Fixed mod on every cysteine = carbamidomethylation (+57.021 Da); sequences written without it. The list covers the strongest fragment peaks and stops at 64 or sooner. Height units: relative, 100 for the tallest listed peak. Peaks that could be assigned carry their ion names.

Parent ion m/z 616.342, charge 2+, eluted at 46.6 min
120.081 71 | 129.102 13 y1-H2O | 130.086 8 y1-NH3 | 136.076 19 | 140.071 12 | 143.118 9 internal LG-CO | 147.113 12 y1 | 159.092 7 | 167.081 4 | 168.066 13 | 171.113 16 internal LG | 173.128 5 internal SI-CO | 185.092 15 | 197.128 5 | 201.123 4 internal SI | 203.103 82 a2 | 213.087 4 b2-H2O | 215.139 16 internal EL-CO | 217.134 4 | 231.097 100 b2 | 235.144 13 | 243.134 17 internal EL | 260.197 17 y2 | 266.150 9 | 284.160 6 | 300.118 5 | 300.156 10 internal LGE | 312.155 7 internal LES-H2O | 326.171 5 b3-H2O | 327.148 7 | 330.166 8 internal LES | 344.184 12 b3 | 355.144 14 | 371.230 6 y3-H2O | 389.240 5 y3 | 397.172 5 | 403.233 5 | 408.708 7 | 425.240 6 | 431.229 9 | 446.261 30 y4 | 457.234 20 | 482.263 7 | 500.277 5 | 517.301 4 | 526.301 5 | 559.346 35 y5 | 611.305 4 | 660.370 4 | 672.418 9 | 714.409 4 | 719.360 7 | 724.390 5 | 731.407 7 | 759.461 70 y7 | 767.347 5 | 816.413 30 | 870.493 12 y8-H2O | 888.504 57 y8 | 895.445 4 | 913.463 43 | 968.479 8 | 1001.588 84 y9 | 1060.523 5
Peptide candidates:
#1 TELESILGELK [99%]
Protein: Nuclear cap-binding protein complex subunit 1 (STO1, P34160) | Taxon: Saccharomyces cerevisiae | Termini: one end was not made by the enzyme

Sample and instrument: Sample source (organism): Saccharomyces cerevisiae. Sample conditions: material: affinity-purified protein complexes from cell lysate; medium: YPD rich medium; time: grown to OD600 1.0; extract: anti-FLAG or IgG bead affinity purification, on-bead trypsin digest. Proteins were proteolysed with trypsin. The measurements used Q Exactive HF as the mass spectrometer and HCD for fragmentation.